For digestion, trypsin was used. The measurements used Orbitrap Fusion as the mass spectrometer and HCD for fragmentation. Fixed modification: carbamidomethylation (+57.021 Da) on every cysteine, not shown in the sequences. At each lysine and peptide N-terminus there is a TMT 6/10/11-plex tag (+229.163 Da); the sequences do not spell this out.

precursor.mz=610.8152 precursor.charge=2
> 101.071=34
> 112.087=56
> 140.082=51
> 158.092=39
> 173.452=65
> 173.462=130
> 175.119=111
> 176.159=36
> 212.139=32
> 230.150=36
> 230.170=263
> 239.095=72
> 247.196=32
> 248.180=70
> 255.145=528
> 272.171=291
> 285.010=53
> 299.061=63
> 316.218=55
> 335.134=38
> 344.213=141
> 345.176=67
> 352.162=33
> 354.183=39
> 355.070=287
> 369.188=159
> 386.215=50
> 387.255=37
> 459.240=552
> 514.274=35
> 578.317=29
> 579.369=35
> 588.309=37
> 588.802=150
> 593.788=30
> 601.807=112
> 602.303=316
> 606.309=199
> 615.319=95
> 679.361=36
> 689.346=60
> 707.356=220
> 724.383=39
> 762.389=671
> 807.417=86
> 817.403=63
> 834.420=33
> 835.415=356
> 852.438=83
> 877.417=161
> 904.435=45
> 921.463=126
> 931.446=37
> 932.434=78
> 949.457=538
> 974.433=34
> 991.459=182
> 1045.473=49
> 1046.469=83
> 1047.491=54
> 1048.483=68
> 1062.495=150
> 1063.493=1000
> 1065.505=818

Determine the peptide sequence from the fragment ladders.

A precursor at m/z 610.8152 with charge 2+ means a neutral mass of 1219.616 Da.

y-ion series, C-terminus onward, starting at 19.018 (water plus a proton):
y1 175.119: +156.101 = R
y2 272.171: +97.052 = P
y3 386.215: +114.044 = N
y4 514.274: +128.059 = Q
y5 615.319: +101.045 = T
y6 762.389: +147.070 = F
y7 877.417: +115.028 = D
Intact peptide (MH+) less the final y ion: 343.21 = N with the terminal +229.16

b series, read from the N-terminus, beginning at a proton (1.007):
b1 344.213: +343.206 = N with the terminal +229.16
b2 459.240: +115.027 = D
b3 606.309: +147.069 = F
b4 707.356: +101.047 = T
b5 835.415: +128.059 = Q
b6 949.457: +114.042 = N
Remainder from the last b ion to MH+ minus water: 253.16 = maybe P + R; order not shown

The spectrum is assigned to NDFTQNPR, calculated mass 1219.615 Da.

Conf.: 99%
Assignments: y1 +R = 175.12, y2 +P = 272.17, y3 +N = 386.22, y4 +Q = 514.27, y5 +T = 615.32, y6 +F = 762.39, y7 +D = 877.42, b1 +N = 344.21, b2 +D = 459.24, b3 +F = 606.31, b4 +T = 707.36, b5 +Q = 835.42, b6 +N = 949.46, y1-17 = 158.09, y2-17 = 255.15, y3-17 = 369.19, b4-18 = 689.35, b5-18 = 817.40, b6-18 = 931.45, b6-17 = 932.43, a1 = 316.22, a3 = 578.32, a4 = 679.36, a5 = 807.42, a6 = 921.46, p-18(2+) = 601.81, p-17(2+) = 602.30, imm. Q = 101.07, imm. R-17 = 112.09, whole tag = 230.17